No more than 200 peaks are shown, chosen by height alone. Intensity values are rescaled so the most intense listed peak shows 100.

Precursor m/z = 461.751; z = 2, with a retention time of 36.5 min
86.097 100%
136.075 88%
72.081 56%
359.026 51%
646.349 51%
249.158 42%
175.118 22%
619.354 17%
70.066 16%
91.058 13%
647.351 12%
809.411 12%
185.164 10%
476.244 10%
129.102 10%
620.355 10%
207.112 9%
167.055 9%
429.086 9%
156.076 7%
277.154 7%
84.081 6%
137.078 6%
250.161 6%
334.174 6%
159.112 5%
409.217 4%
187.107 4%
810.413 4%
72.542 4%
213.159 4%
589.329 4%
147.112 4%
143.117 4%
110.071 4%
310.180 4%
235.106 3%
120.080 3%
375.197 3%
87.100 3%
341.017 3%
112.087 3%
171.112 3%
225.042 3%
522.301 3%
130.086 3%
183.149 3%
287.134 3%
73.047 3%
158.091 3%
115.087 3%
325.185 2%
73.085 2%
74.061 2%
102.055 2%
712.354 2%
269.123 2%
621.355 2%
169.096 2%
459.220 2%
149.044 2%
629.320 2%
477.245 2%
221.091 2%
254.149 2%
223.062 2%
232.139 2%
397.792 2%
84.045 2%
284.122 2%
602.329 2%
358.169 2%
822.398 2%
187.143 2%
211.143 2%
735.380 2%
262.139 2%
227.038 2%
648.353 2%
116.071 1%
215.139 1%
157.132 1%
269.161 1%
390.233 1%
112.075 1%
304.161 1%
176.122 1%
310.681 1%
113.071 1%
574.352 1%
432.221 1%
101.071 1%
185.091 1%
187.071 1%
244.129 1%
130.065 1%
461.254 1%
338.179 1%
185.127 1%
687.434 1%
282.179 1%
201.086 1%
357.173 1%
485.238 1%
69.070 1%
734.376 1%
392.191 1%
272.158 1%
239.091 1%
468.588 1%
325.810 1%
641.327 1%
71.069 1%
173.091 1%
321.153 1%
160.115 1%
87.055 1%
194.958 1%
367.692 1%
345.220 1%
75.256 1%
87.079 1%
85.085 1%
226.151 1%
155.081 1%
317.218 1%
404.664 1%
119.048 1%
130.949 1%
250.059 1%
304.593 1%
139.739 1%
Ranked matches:
#1 LYGLTAER	99%
Molecular formula: C41H67N11O13
Calculated mass: 921.4920 Da
Matched intensity: 54%
Cleavages seen: 7 of 7
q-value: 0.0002
Protein match: Aspartate carbamoyltransferase (pyrB, A0A0K2GFI1)
Neutral mass: 921.487 Da
Peak assignments: 74.061: imm T; 84.045: imm E-H2O; 86.097: imm L/I; 87.100: imm L/I M+1; 102.055: imm E; 112.087: imm R-NH3; 136.075: imm Y; 137.078: imm Y M+1; 143.117: internal GL-CO; 155.081: internal TA-H2O; 158.091: y1-NH3; 171.112: internal GL; 173.091: internal TA; 175.118: y1; 176.122: y1 M+1; 187.143: internal LT-CO; 201.086: internal AE; 215.139: internal LT; 221.091: internal YG; 249.158: a2; 250.161: a2 M+1; 254.149: internal GLT-H2O; 272.158: internal GLT; 277.154: b2; 287.134: y2-NH3; 304.161: y2; 334.174: b3; 358.169: y3-NH3; 375.197: y3; 459.220: y4-NH3; 476.244: y4; 477.245: y4 M+1; 589.329: y5; 629.320: y6-NH3; 646.349: y6; 647.351: y6 M+1; 648.353: y6 M+2; 809.411: y7; 810.413: y7 M+1
Likely co-fragmented peptide: VSDPLAYR/2 at m/z 460.74, with 187.107: b2; 338.179: y2; 409.217: y3; 522.301: y4; 619.354: y5; 734.376: y6

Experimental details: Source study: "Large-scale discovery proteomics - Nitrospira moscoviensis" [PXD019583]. The sample originates from Nitrospira moscoviensis. Recorded for this sample: run type: fraction series; strain: M-1; genome: NZ_CP011801.1; material: cells; medium: NOB mineral salts medium with nitrite; setting: membrane bioreactor, steady state; extract: soluble protein fraction, high pH reversed-phase fractionated; fraction: high pH fraction 3. Protein cleavage by trypsin. MS/MS acquired on Q Exactive.